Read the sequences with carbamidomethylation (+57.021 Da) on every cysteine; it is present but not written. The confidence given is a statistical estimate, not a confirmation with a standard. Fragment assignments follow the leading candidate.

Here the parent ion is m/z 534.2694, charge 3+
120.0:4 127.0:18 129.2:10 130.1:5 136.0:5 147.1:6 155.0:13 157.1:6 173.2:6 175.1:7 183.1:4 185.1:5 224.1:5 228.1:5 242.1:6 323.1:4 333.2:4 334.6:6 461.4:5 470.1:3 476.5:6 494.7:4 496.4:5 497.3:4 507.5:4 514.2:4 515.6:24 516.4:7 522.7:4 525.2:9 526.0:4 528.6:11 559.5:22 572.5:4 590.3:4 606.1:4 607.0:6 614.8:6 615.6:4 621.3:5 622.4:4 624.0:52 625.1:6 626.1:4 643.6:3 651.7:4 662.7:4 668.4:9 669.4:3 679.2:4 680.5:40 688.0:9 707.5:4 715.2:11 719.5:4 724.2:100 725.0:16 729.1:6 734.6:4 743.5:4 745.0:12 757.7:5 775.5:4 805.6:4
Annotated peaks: 175.1 is y1 +R; 333.2 is y3 +GT; 461.4 is y4 +Q; 590.3 is y5 +E; 719.5 is y6 +E; 559.5 is y9++ +ERI; 624.0 is y10++ +E; 680.5 is y11++ +L; 724.2 is y12++ +S; 515.6 is y13+++ +P; 155.0 is b2 +GP; 242.1 is b3 +S; 127.0 is a2; 715.2 is y12-H2O++ or y12-NH3++; 528.6 is p-H2O+++
What it could be:
1. GPSLEERIEEQGTR (prob. 0.99)
Mods: none
Formula: C65H109N21O26
Theoretical neutral mass: 1599.7853 Da
Error: +0.7 ppm
Explained intensity: 55%
Backbone bonds with an ion: 10 of 13

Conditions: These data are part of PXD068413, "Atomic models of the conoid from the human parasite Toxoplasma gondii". The material is from Toxoplasma gondii. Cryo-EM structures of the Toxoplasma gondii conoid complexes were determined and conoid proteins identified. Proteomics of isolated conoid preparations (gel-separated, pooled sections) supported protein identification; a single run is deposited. Proteins were subjected to digestion with trypsin. For these measurements the instrument was Orbitrap Eclipse. Fragment tolerance: 0.5 m/z.